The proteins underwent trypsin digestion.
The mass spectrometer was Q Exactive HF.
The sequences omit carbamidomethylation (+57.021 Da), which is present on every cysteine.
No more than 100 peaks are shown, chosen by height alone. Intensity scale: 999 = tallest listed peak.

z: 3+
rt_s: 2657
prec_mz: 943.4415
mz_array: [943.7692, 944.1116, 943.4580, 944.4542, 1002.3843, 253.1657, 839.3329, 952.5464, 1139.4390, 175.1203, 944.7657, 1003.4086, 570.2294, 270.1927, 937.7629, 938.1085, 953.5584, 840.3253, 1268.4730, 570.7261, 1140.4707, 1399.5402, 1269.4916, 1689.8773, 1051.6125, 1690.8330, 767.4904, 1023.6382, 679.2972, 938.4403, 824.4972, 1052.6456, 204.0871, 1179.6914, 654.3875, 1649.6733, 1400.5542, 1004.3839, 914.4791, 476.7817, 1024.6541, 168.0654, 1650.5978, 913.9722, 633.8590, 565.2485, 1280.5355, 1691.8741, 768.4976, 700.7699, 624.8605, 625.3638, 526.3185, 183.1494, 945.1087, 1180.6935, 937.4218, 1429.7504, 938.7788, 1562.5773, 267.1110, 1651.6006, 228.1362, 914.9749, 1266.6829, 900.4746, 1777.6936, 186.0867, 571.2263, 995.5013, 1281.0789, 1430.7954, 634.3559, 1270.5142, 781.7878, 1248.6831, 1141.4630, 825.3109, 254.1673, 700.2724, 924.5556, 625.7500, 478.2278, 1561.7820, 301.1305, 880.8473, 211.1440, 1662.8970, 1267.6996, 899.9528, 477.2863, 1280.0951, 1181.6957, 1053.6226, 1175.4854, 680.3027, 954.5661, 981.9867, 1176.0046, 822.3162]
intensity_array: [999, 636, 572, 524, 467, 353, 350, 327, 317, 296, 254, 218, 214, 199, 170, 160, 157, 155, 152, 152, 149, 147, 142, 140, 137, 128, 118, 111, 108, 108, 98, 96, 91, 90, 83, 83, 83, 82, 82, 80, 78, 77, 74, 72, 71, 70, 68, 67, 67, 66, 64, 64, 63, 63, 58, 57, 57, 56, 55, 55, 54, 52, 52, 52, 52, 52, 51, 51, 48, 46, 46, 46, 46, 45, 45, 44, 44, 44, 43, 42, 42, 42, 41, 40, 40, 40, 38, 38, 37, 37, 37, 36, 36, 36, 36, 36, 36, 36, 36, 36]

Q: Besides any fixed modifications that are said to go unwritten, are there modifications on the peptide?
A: None to report.

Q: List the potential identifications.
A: IRPISSIGQVQSYMEHYCNSSTDR - 99%

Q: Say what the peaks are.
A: 175.1203 (y1), 478.2278 (y4), 565.2485 (y5), 679.2972 (y6), 839.3329 (y7), 1002.3843 (y8), 1139.4390 (y9), 570.2294 (y9++), 1268.4730 (y10), 1399.5402 (y11), 700.2724 (y11++), 1562.5773 (y12), 781.7878 (y12++), 825.3109 (y13++), 1777.6936 (y14), 270.1927 (b2), 654.3875 (b6), 767.4904 (b7), 824.4972 (b8), 952.5464 (b9), 476.7817 (b9++), 1051.6125 (b10), 526.3185 (b10++), 1179.6914 (b11), 633.8590 (b12++), 1429.7504 (b13), 1689.8773 (b15), 913.9722 (b16++), 995.5013 (b17++), 822.3162 (y7-NH3), 625.7500 (y10-H2O++), 880.8473 (y14-NH3++), 253.1657 (b2-NH3), 1248.6831 (b12-H2O), 624.8605 (b12-H2O++), 924.5556 (a9), 937.4218 (precursor-H2O+++), 937.7629 (precursor-NH3+++), 183.1494 (int(PI-CO)), 186.0867 (int(GQ)), 211.1440 (int(PI)), 228.1362 (int(QV)), 301.1305 (int(HY)), 254.1673 (b2-NH3 iso1), 477.2863 (b9++ iso1), 570.7261 (y9++ iso1), 571.2263 (y9++ iso2), 625.3638 (b12-H2O++ iso1), 634.3559 (b12++ iso1), 680.3027 (y6 iso1), 700.7699 (y11++ iso1), 768.4976 (b7 iso1), 914.4791 (b16++ iso1), 914.9749 (b16++ iso2), 953.5584 (b9 iso1), 954.5661 (b9 iso2), 1180.6935 (b11 iso1), 1181.6957 (b11 iso2), 1400.5542 (y11 iso1)

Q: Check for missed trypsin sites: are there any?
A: Zero.

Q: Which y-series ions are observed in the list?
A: y1, y4, y5, y6, y7, y8, y9, y10, y11, y12, y13 and y14.